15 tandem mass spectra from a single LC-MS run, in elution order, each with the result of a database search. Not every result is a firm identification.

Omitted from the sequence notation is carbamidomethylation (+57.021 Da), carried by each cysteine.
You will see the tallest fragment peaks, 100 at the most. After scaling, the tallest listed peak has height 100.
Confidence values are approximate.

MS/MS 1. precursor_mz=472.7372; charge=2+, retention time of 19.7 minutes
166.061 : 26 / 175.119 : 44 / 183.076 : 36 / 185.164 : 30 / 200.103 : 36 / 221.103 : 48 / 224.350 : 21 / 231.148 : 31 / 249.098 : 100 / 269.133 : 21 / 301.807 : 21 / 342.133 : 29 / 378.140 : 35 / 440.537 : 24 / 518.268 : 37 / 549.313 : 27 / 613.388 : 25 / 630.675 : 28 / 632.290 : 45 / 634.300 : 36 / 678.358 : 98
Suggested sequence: no reliable match

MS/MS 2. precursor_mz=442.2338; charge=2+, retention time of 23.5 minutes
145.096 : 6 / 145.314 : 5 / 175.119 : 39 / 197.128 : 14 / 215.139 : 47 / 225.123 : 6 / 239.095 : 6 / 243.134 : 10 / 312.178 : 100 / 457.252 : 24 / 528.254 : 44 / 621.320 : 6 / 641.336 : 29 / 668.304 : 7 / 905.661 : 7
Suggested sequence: ELLTDHR
P(correct): 99%
Close rivals: none found
Calculated monoisotopic mass: 882.4559 Da | Precursor mass error: -3.3 ppm | Intensity explained: 79% | Cleavages seen: 4 of 6
Peak assignments:
175.119	y1 +R
312.178	y2 +H
528.254	y4 +TD
641.336	y5 +L
243.134	b2 +EL
225.123	b2-H2O
215.139	a2

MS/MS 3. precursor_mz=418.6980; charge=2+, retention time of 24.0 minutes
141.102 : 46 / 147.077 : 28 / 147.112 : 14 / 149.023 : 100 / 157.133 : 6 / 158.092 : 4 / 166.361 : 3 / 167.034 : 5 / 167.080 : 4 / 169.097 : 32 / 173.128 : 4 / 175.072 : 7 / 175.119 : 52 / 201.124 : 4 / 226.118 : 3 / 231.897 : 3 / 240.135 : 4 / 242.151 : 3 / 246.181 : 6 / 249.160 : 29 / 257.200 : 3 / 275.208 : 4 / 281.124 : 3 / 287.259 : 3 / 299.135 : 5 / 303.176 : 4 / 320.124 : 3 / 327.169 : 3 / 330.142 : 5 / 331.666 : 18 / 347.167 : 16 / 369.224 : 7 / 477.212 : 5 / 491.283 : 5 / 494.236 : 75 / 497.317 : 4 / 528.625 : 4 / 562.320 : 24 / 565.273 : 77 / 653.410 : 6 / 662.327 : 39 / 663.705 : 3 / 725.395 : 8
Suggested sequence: SSPAFGDR
P(correct): 99%
Close rivals: none found
Calculated monoisotopic mass: 835.3824 Da | Precursor mass error: -1.2 ppm | Intensity explained: 60% | Cleavages seen: 5 of 7
Peak assignments:
175.119	y1 +R
347.167	y3 +GD
494.236	y4 +F
565.273	y5 +A
662.327	y6 +P
331.666	y6++
175.072	b2 +SS
158.092	y1-NH3
330.142	y3-NH3
477.212	y4-NH3
147.077	a2
141.102	internal PA-CO
169.097	internal PA
320.124	internal FGD

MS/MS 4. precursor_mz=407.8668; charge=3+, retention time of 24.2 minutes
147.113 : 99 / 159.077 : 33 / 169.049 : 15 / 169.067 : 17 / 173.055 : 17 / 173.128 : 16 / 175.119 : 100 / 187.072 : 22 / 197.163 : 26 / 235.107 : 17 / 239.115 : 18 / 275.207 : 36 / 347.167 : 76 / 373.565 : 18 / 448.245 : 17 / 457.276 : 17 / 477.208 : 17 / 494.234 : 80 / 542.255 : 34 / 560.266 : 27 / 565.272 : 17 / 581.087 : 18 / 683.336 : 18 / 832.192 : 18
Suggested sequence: DAAKSSPAFGDR
P(correct): 99%
Close rivals: none found
Calculated monoisotopic mass: 1220.5786 Da | Precursor mass error: +0.0 ppm | Intensity explained: 55% | Cleavages seen: 6 of 11
Peak assignments:
175.119	y1 +R
347.167	y3 +GD
494.234	y4 +F
565.272	y5 +A
187.072	b2 +DA
560.266	b6
477.208	y4-NH3
542.255	b6-H2O
159.077	a2
173.055	internal GD

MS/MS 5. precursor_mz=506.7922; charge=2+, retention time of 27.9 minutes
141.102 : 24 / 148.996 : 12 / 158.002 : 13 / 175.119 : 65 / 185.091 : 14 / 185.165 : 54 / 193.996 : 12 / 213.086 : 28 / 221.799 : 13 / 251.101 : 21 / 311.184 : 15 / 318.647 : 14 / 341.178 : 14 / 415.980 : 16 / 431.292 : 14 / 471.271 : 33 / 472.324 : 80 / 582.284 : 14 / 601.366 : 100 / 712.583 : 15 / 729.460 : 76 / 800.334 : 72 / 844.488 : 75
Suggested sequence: APDKEAILR
P(correct): 99%
Close rivals: none found
Calculated monoisotopic mass: 1011.5713 Da | Precursor mass error: -1.4 ppm | Intensity explained: 62% | Cleavages seen: 6 of 8
Peak assignments:
175.119	y1 +R
472.324	y4 +AIL
601.366	y5 +E
729.460	y6 +K
844.488	y7 +D
471.271	y8++ +P
141.102	a2
185.091	internal PD-CO
213.086	internal PD

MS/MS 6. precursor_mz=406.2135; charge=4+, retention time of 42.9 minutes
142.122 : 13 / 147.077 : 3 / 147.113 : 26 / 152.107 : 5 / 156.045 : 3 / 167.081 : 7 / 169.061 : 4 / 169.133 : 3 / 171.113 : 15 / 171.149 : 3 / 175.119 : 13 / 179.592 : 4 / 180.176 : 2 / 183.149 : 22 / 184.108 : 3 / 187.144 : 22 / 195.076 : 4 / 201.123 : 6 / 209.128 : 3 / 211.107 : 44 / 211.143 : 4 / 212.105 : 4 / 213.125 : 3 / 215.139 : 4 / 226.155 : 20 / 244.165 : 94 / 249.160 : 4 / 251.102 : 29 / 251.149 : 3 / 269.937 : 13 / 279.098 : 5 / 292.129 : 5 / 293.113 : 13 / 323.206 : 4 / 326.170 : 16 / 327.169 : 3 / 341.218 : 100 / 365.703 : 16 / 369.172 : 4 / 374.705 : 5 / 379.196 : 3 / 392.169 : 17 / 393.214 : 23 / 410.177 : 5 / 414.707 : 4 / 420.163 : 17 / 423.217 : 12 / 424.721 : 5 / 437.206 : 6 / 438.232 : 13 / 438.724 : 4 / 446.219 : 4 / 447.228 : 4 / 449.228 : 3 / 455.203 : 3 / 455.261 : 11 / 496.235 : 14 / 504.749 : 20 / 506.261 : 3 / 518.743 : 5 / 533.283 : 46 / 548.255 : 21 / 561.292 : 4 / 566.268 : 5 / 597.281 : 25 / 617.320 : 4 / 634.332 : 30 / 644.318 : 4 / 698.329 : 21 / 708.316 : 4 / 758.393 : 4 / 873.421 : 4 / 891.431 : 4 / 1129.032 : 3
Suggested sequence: EGNHKPIDYLNPPK
P(correct): 90%
Close rivals: none found
Calculated monoisotopic mass: 1620.8260 Da | Precursor mass error: -0.7 ppm | Intensity explained: 40% | Cleavages seen: 6 of 13
Peak assignments:
147.113	y1 +K
244.165	y2 +P
341.218	y3 +P
171.113	y3++
455.261	y4 +N
566.268	b5
891.431	b8 +PID
446.219	b8++
226.155	y2-H2O
323.206	y3-H2O
438.232	y4-NH3
169.061	b2-H2O
420.163	b4-H2O
548.255	b5-H2O
758.393	b7-H2O
873.421	b8-H2O
518.743	b9-H2O++
326.170	internal PID

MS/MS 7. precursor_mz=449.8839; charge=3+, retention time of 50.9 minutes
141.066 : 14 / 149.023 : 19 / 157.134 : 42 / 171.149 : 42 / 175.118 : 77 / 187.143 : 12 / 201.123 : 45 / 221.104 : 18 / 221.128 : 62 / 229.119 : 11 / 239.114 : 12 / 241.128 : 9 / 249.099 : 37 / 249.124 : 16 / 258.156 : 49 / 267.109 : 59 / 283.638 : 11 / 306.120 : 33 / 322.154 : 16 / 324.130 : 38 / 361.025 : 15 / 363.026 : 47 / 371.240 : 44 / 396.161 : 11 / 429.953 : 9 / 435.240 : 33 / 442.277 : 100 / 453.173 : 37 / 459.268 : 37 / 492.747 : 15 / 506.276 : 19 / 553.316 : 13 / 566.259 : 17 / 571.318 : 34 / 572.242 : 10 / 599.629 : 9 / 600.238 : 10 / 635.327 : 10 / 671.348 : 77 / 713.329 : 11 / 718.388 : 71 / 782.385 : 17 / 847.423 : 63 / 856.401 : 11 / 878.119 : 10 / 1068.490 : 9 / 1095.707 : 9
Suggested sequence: LGEHEFEALM[Oxidation]R
P(correct): 90%
Close rivals: none found
Calculated monoisotopic mass: 1346.6289 Da | Precursor mass error: +0.7 ppm | Intensity explained: 36% | Cleavages seen: 6 of 10
Peak assignments:
175.118	y1 +R
322.154	y2 +M[Oxidation]
435.240	y3 +L
506.276	y4 +A
635.327	y5 +E
782.385	y6 +F
566.259	b5
713.329	b6 +F
258.156	y2-CH4SO
371.240	y3-CH4SO
442.277	y4-CH4SO
571.318	y5-CH4SO
718.388	y6-CH4SO

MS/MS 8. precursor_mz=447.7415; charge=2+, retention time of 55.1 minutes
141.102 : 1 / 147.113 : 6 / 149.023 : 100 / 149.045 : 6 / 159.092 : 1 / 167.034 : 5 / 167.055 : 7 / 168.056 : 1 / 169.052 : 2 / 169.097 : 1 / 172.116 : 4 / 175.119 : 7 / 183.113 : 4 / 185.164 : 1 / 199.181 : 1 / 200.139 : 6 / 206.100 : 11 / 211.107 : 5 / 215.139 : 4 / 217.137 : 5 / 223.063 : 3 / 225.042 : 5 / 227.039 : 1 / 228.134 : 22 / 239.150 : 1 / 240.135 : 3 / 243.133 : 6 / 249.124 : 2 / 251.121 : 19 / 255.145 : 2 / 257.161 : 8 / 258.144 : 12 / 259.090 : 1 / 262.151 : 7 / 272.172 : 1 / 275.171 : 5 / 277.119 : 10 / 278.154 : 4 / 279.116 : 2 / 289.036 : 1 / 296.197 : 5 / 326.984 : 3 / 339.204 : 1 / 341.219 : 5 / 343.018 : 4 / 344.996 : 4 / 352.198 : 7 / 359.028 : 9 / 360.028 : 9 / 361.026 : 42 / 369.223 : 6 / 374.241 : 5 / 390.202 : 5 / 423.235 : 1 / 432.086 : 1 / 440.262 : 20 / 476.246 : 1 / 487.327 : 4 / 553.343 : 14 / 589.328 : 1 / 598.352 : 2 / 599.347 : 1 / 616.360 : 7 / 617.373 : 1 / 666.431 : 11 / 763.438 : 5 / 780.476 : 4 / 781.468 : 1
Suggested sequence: MFELVQK
P(correct): 90%
Close rivals: none found
Calculated monoisotopic mass: 893.4681 Da | Precursor mass error: +0.4 ppm | Intensity explained: 16% | Cleavages seen: 6 of 6
Peak assignments:
147.113	y1 +K
275.171	y2 +Q
374.241	y3 +V
487.327	y4 +L
616.360	y5 +E
763.438	y6 +F
279.116	b2 +MF
257.161	y2-H2O
258.144	y2-NH3
598.352	y5-H2O
599.347	y5-NH3
251.121	a2
Apparently also in the isolation window: INLIAPPR, 2+, precursor 447.28. Ions: y1 175.119, b2 228.134, y2 272.172, b3 341.219, y3 369.223, y4 440.262, y5 553.343, y6 666.431, y7 780.476

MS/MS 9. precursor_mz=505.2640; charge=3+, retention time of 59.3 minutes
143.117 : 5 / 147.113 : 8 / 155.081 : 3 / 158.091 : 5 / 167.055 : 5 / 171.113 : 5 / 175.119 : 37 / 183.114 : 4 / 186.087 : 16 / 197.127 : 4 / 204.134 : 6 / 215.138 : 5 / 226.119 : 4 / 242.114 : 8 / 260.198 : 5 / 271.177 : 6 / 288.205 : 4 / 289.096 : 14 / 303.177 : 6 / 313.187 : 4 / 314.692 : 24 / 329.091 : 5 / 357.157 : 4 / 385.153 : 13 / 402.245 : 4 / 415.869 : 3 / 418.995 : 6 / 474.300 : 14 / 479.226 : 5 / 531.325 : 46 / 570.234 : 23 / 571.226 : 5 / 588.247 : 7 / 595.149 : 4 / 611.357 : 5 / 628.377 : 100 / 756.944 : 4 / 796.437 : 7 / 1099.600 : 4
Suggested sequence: ELCQGLGQPGSVLR
P(correct): 90%
Close rivals: none found
Calculated monoisotopic mass: 1512.7719 Da | Precursor mass error: -1.1 ppm | Intensity explained: 80% | Cleavages seen: 6 of 13
Peak assignments:
175.119	y1 +R
288.205	y2 +L
474.300	y4 +SV
531.325	y5 +G
628.377	y6 +P
314.692	y6++
588.247	b5
158.091	y1-NH3
271.177	y2-NH3
611.357	y6-NH3
796.437	y8-NH3
385.153	b3-H2O
570.234	b5-H2O
215.138	a2
143.117	internal GL-CO
155.081	internal PG
171.113	internal GL
186.087	internal QG
226.119	internal QP
242.114	internal PGS
289.096	internal CQ

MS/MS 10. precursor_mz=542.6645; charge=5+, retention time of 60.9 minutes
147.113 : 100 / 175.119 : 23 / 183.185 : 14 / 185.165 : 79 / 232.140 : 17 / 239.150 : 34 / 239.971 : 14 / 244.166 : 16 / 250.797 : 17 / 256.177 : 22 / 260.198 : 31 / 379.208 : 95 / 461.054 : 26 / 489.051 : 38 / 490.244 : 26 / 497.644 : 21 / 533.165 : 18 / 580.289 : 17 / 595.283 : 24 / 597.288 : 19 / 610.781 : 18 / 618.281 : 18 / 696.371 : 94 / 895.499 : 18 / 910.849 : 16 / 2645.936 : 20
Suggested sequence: no confident match

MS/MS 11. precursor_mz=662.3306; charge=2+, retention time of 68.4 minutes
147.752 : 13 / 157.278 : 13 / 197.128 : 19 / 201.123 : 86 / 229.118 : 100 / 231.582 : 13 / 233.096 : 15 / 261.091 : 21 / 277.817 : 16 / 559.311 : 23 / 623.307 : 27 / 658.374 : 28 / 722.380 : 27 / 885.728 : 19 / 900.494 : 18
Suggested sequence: VEMEIVSM[Oxidation]LEK
P(correct): 90%
Close rivals: none found
Calculated monoisotopic mass: 1322.6462 Da | Precursor mass error: +0.4 ppm | Intensity explained: 75% | Cleavages seen: 3 of 10
Peak assignments:
623.307	y5
722.380	y6 +V
229.118	b2 +VE
559.311	y5-CH4SO
658.374	y6-CH4SO
201.123	a2
233.096	internal EM-CO
261.091	internal EM

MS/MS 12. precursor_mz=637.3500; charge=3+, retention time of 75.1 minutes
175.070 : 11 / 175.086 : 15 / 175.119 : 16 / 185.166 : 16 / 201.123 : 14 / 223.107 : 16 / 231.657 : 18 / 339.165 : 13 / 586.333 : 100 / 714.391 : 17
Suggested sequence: EVQLVETGGGLIQPGGSLR
P(correct): 60%
Close rivals: none found
Peak assignments:
175.119	y1 +R
586.333	y6
714.391	y7 +Q
339.165	b3-H2O
201.123	a2

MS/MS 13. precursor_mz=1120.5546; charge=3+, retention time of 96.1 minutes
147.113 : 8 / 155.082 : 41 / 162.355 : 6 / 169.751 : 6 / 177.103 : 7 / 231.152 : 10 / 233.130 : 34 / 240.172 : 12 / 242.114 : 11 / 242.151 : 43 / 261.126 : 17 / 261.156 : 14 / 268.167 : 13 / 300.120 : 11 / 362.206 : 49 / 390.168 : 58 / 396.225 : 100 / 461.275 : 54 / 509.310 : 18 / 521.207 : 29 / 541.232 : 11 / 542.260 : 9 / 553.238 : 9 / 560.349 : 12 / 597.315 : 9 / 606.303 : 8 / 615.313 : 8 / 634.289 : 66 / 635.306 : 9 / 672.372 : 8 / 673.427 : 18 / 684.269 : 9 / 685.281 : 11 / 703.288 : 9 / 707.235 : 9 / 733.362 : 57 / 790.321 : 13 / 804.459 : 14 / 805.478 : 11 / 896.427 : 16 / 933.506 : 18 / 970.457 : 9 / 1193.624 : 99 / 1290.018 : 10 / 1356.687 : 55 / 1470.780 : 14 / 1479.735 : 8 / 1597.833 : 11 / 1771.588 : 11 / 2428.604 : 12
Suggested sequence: LQSTEFSPSGSETGSPGLQIYPYEMLVVTNK
P(correct): 90%
Close rivals: none found
Calculated monoisotopic mass: 3358.6279 Da | Precursor mass error: +4.2 ppm | Intensity explained: 69% | Cleavages seen: 12 of 30
Peak assignments:
147.113	y1 +K
261.156	y2 +N
362.206	y3 +T
461.275	y4 +V
560.349	y5 +V
673.427	y6 +L
804.459	y7 +M
933.506	y8 +E
1193.624	y10 +PY
597.315	y10++
1356.687	y11 +Y
1597.833	y13 +QI
242.151	b2 +LQ
242.114	internal PSG
268.167	internal PGL
390.168	internal PYE
396.225	internal PGLQ
509.310	internal PGLQI
521.207	internal PYEM
634.289	internal PYEML
672.372	internal PGLQIY
733.362	internal PYEMLV

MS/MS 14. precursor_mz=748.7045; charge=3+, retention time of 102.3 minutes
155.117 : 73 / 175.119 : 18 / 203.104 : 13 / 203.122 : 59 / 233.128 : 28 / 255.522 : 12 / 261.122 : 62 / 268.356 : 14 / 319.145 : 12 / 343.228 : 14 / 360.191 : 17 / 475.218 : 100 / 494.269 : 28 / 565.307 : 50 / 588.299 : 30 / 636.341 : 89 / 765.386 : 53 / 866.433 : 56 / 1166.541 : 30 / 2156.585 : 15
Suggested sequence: VMPYVDILFGNETEAATFAR
P(correct): 90%
Close rivals: none found
Calculated monoisotopic mass: 2243.0933 Da | Precursor mass error: -0.7 ppm | Intensity explained: 80% | Cleavages seen: 7 of 19
Peak assignments:
175.119	y1 +R
494.269	y4 +TFA
565.307	y5 +A
636.341	y6 +A
765.386	y7 +E
866.433	y8 +T
1166.541	y11 +GNE
203.122	a2
233.128	internal PY-CO
261.122	internal PY
360.191	internal PYV
475.218	internal PYVD
588.299	internal PYVDI

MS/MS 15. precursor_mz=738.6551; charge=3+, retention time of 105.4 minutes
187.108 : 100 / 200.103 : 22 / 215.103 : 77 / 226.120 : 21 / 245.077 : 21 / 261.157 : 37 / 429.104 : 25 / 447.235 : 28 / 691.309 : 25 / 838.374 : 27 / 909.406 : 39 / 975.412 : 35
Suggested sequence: DVLGM[Oxidation]AQDEMAQAFEDWNK
P(correct): 75%
Close rivals: DVLGMAQDEM[Oxidation]AQAFEDWNK, probability 15%
Localization is not certain.
Peak assignments, taking the likeliest candidate:
261.157	y2 +NK
447.235	y3 +W
691.309	y5 +ED
838.374	y6 +F
909.406	y7 +A
215.103	b2 +DV
975.412	b9
187.108	a2
200.103	internal AQ
245.077	internal DE

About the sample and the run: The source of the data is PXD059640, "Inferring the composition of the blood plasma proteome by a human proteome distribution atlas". The biological material was derived from Homo sapiens. Digestion: trypsin. Instrument = Q Exactive; fragmentation = HCD.